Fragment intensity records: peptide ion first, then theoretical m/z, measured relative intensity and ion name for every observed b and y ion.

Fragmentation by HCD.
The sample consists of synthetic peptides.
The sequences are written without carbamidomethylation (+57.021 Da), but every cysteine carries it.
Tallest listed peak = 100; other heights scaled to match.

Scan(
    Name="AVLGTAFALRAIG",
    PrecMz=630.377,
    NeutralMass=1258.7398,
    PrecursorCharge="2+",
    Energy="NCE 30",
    x=[171.113,189.123,284.197,341.218,374.229,416.262,442.266,513.303,529.346,536.319,545.324,600.383,731.409,747.451,818.488,844.493,919.536,976.557,1071.631,1089.641],
    rel=[86,10,19,11,2,44,15,5,24,25,8,46,4,88,57,3,29,100,30,48],
    assignment=["b2","y2","b3","b4","y7(2+)","y4","b5","b6","y5","b11(2+)","y11(2+)","y6","b8","y7","y8","b9","y9","y10","b11","y11"]
)

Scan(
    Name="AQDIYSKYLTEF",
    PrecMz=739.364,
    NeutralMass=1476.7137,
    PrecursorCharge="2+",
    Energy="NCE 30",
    x=[166.086,200.103,295.129,315.130,396.177,428.214,591.277,592.303,672.324,678.309,800.419,806.404,887.451,969.468,1050.514,1082.552,1163.598,1183.599,1278.625],
    rel=[18,57,4,100,6,15,6,3,4,3,8,4,18,13,30,10,11,7,16],
    assignment=["y1","b2","y2","b3","y3","b4","b5","b10(2+)","y5","b6","y6","b7","y7","b8","y8","b9","y9","b10","y10"]
)

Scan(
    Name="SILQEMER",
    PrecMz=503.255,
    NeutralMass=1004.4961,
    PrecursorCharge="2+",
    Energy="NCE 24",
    x=[175.119,201.123,304.162,314.207,346.655,403.197,435.202,442.266,459.739,564.245,571.309,692.303,805.387],
    rel=[4,46,4,12,3,49,9,3,2,35,1,55,100],
    assignment=["y1","b2","y2","b3","y5(2+)","y6(2+)","y3","b4","y7(2+)","y4","b5","y5","y6"]
)

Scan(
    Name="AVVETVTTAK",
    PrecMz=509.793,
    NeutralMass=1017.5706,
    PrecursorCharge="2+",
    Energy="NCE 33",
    x=[147.113,171.113,218.150,270.181,319.198,399.224,420.245,519.314,620.361,749.404,848.472],
    rel=[10,68,7,9,20,2,33,16,70,83,100],
    assignment=["y1","b2","y2","b3","y3","b4","y4","y5","y6","y7","y8"]
)

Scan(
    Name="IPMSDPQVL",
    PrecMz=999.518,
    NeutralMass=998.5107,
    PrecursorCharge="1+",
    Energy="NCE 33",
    x=[132.102,211.144,231.170,342.185,359.229,429.217,456.282,544.244,769.355,868.423],
    rel=[5,29,3,7,6,10,94,100,38,25],
    assignment=["y1","b2","y2","b3","y3","b4","y4","b5","b7","b8"]
)

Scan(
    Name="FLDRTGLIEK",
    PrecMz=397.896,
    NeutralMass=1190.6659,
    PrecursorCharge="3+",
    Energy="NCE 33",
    x=[147.113,261.160,276.155,389.239,408.751,466.264,502.324,522.806,559.345,660.393,690.357,803.441,916.525,931.521],
    rel=[100,3,30,10,18,48,3,59,3,4,7,19,9,5],
    assignment=["y1","b2","y2","y3","y7(2+)","y8(2+)","y4","y9(2+)","y5","y6","b6","b7","b8","y8"]
)